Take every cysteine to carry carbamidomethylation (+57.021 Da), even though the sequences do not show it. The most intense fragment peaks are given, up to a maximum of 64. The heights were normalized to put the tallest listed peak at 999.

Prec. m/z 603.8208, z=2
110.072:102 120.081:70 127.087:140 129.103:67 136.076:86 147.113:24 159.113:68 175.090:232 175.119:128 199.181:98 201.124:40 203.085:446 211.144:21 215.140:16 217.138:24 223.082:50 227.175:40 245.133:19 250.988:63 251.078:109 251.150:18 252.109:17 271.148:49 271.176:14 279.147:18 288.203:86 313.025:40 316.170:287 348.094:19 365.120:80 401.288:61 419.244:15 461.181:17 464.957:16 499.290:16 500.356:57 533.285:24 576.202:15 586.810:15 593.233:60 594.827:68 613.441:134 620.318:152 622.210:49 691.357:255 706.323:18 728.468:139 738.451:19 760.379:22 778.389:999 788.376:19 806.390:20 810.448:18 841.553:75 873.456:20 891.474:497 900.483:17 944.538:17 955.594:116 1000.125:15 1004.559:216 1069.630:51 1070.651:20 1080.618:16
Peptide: AMLLSASNMLR [99%]
PTMs: none
Intensity explained: 63%
Protein match: Isocitrate dehydrogenase [NAD] subunit beta, mitochondrial (IDH3B, O43837)
Protein positions: 324-334
Species: Homo sapiens
Precursor neutral mass: 1205.627 Da
Residues the ladder does not order: A1-M2
Annotated peaks: y1 175.119, y2 288.203, y3 419.244, y4 533.285, y5 620.318, y6 691.357, y7 778.389, y8 891.474, y9 1004.559, b2 203.085, b3 316.170, y2-NH3 271.176, y7-H2O 760.379, y8-H2O 873.456, a2 175.090, LL-CO internal 199.181, LS internal 201.124, ML-CO internal 217.138, LL internal 227.175, ML internal 245.133

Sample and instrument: The sample is from Homo sapiens. Fragmentation technique: HCD.